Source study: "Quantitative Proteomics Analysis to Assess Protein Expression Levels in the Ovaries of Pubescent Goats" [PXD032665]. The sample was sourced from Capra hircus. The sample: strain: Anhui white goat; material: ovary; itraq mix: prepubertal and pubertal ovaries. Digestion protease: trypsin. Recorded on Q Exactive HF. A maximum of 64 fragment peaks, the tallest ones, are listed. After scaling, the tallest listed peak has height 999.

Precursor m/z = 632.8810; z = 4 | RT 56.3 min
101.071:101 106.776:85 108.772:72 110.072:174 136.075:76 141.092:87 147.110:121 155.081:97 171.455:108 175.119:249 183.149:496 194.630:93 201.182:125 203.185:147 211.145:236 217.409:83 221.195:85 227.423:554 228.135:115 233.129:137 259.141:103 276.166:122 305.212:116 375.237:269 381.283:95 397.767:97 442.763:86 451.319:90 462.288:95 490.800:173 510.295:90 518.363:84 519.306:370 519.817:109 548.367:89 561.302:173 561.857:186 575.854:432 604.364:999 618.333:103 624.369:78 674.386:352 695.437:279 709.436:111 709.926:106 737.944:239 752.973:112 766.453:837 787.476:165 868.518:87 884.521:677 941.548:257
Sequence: (itraq8)-K(itraq8)E(cam)GGLGPLNIPLLADVTR, probability 0.75
Fragment assignments: 604.364 is b6^2+, 766.453 is b9^2+, 884.521 is y8, 183.149 is internal-PL-CO, 575.854 is b5^2+, 519.306 is b4^2+, 674.386 is y6, 375.237 is y3, 175.119 is y1, 737.944 is y14-NH3^2+, 211.145 is internal-PL, 561.302 is y5, 490.800 is b3^2+, 787.476 is y7, 276.166 is y2, 305.212 is intact tag, 228.135 is internal-LN, 709.436 is b8^2+, 259.141 is y2-NH3, 155.081 is internal-GP, 462.288 is b2^2+, 510.295 is internal-PLLAD, 442.763 is y8^2+